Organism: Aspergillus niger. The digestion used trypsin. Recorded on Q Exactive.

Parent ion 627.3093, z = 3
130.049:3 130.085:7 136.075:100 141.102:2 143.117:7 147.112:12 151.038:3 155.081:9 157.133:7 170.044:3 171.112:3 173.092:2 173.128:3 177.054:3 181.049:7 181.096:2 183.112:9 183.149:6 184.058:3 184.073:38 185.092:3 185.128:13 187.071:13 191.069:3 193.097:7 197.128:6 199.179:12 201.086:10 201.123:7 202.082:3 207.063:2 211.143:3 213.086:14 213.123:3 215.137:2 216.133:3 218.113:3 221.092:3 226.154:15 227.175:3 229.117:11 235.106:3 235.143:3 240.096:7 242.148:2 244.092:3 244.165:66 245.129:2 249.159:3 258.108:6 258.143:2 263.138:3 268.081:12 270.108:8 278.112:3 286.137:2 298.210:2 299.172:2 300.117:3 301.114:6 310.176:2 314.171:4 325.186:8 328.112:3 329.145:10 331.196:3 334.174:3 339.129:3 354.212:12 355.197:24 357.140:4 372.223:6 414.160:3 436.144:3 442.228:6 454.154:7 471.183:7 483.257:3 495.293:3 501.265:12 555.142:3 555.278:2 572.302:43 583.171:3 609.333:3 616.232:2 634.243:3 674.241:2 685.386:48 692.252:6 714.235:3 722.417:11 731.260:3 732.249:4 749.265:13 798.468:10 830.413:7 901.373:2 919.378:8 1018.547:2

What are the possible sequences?
1) GPDSNYDIGYIIAEQPK | 99%

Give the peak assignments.
147.11 is y1, 244.17 is y2, 372.22 is y3, 501.27 is y4, 572.30 is y5, 685.39 is y6, 798.47 is y7, 1018.55 is y9, 155.08 is b2, 270.11 is b3, 357.14 is b4, 471.18 is b5, 634.24 is b6, 749.27 is b7, 919.38 is b9, 130.09 is y1-NH3, 226.15 is y2-H2O, 354.21 is y3-H2O, 355.20 is y3-NH3, 483.26 is y4-H2O, 555.28 is y5-NH3, 339.13 is b4-H2O, 454.15 is b5-NH3, 616.23 is b6-H2O, 731.26 is b7-H2O, 732.25 is b7-NH3, 901.37 is b9-H2O, 329.15 is a4, 143.12 is int(IG-CO), 157.13 is int(IA-CO), 171.11 is int(IG), 173.09 is int(AE-CO), 184.07 is int(SN-H2O), 185.09 is int(PD-CO), 185.13 is int(IA), 193.10 is int(GY-CO), 199.18 is int(II-CO), 201.09 is int(AE), 201.12 is int(DI-CO), 202.08 is int(SN), 213.09 is int(PD), 221.09 is int(GY), 227.18 is int(II), 229.12 is int(DI), 240.10 is int(EQ-H2O), 258.11 is int(EQ), 278.11 is int(NY), 286.14 is int(DIG), 298.21 is int(IIA), 300.12 is int(PDS), 314.17 is int(IAE), 334.17 is int(IGY), 414.16 is int(PDSN), 442.23 is int(IAEQ), 692.25 is int(PDSNYD), 136.08 is immonium Y

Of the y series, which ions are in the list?
y1, y2, y3, y4, y5, y6, y7 and y9.

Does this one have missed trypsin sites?
It has none.

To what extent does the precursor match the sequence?
Computed m/z 627.3073, giving +3.2 ppm error.